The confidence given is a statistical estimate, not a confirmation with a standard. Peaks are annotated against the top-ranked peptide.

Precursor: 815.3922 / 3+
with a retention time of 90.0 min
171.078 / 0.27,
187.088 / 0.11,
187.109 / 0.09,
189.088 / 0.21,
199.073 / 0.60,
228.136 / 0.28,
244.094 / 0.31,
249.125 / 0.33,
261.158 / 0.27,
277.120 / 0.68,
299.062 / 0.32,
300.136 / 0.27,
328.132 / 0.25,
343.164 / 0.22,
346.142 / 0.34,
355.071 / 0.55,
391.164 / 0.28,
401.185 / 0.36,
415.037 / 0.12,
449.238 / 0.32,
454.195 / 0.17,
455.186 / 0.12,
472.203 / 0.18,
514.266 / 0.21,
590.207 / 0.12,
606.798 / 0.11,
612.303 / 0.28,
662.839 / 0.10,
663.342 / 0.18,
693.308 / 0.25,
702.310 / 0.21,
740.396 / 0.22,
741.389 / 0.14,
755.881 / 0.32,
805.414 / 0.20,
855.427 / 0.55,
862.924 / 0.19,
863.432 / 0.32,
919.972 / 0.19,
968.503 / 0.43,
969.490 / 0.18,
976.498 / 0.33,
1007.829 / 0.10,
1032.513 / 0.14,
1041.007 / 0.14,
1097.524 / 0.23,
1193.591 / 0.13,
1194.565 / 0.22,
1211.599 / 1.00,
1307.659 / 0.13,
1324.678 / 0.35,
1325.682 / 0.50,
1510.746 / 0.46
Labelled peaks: 261.158 y2, 449.238 y4, 612.303 y5, 740.396 y6, 855.427 y7, 968.503 y8, 1211.599 y10, 1324.678 y11, 662.839 y11++, 1510.746 y12, 755.881 y12++, 805.414 y13++, 862.924 y14++, 976.498 y16++, 1041.007 y17++, 1193.591 y10-H2O, 1194.565 y10-NH3, 1307.659 y11-NH3, 1032.513 y17-NH3++, 199.073 b2-H2O, 346.142 b3-H2O, 590.207 b5-NH3, 702.310 b6-H2O, 189.088 a2, 228.136 NL internal, 244.094 EN internal, 249.125 FE-CO internal, 277.120 FE internal, 343.164 NLD internal, 391.164 FEN internal, 401.185 DVW internal, 472.203 ENLD internal, 514.266 LDVW internal, 863.432 y14++ iso1, 1325.682 y11 iso1
Best candidate: ESFENLDVWINEIDKYSTNK
Confidence: 99%
Close rivals: -
Modified residues: none
Calculated monoisotopic mass: 2443.1543 Da
Precursor mass error: +0.2 ppm
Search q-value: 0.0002
Protein match: Ras-related protein Rab-18 (PF3D7_0807300, Q7K6B0)
Residues: 96-115
Species: Plasmodium falciparum
Precursor neutral mass: 2443.155 Da
Residues whose order the peaks leave open: E1-F3, N5-L6, N11-E12, S17-T18, N19-K20

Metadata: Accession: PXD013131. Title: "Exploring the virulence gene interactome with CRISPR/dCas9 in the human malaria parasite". Sample organism: Plasmodium falciparum 3D7. Experimental condition: strain: 3D7. The proteins underwent trypsin digestion. Instrument and fragmentation method: Q Exactive HF-X, HCD.